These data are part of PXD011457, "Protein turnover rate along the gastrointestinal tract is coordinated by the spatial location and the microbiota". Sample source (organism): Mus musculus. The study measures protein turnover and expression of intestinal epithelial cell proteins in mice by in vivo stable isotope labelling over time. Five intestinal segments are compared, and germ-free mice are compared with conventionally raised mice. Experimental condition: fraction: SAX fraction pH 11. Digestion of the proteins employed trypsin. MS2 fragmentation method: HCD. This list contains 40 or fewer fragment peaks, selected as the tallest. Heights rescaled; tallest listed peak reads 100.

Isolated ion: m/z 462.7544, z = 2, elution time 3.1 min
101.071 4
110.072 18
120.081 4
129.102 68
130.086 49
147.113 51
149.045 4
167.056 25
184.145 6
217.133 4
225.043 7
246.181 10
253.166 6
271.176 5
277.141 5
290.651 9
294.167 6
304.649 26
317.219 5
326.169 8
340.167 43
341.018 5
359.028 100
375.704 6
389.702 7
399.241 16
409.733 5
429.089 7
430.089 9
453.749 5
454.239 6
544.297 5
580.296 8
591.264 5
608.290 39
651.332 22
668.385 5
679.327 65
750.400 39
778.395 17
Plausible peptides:
1. HRNAEAVK (prob. 0.99)
Molecular formula: C38H65N15O12; Explained intensity: 67%; Neutral mass: 923.494 Da; Order not fixed by the main ion series: H1-R2, N3-E5
Peak assignments:
m/z 110.072: imm(H)
m/z 129.102: y1-H2O
m/z 130.086: y1-NH3
m/z 147.113: y1
m/z 246.181: y2
m/z 277.141: b2-NH3
m/z 294.167: b2
m/z 304.649: b5++
m/z 317.219: y3
m/z 340.167: b6++
m/z 389.702: b7++
m/z 453.749: prec-H2O++
m/z 454.239: prec-NH3++
m/z 580.296: a5
m/z 591.264: b5-NH3
m/z 608.290: b5
m/z 651.332: a6
m/z 679.327: b6
m/z 750.400: a7
m/z 778.395: b7